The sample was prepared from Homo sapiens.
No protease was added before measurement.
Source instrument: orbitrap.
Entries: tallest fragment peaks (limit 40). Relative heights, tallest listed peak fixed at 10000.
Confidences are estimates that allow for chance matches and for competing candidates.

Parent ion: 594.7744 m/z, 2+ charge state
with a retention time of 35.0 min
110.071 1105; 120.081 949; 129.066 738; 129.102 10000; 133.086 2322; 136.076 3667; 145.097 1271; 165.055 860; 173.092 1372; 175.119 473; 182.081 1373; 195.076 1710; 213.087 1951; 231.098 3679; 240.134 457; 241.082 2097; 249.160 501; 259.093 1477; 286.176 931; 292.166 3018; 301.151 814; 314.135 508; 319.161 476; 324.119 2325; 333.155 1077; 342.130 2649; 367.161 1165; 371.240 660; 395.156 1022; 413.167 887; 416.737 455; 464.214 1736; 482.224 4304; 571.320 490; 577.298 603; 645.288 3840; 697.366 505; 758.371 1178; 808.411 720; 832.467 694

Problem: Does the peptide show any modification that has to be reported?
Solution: No, none.

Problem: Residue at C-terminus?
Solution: Tyrosine, i.e. Y.

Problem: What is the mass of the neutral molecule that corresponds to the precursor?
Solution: Take the m/z, subtract 1.00728, multiply what remains by 2, and you get 1187.534 Da.

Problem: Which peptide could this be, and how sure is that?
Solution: EETAIYKGDY, probability 99%

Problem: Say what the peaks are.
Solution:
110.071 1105 [n/a]; 120.081 949 [n/a]; 129.066 738 [n/a]; 129.102 10000 [n/a]; 133.086 2322 [n/a]; 136.076 3667 [immonium Y]; 145.097 1271 [internal-TA-28]; 165.055 860 [n/a]; 173.092 1372 [internal-TA]; 175.119 473 [n/a]; 182.081 1373 [y1]; 195.076 1710 [n/a]; 213.087 1951 [n/a]; 231.098 3679 [a2]; 240.134 457 [n/a]; 241.082 2097 [b2-18]; 249.160 501 [n/a]; 259.093 1477 [b2]; 286.176 931 [internal-TAI]; 292.166 3018 [internal-YK]; 301.151 814 [internal-KGD]; 314.135 508 [n/a]; 319.161 476 [n/a]; 324.119 2325 [n/a]; 333.155 1077 [n/a]; 342.130 2649 [b3-18]; 367.161 1165 [n/a]; 371.240 660 [n/a]; 395.156 1022 [n/a]; 413.167 887 [b4-18]; 416.737 455 [n/a]; 464.214 1736 [y4-18]; 482.224 4304 [y4]; 571.320 490 [n/a]; 577.298 603 [n/a]; 645.288 3840 [y5]; 697.366 505 [n/a]; 758.371 1178 [y6]; 808.411 720 [n/a]; 832.467 694 [n/a]

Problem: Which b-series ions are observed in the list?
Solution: b2.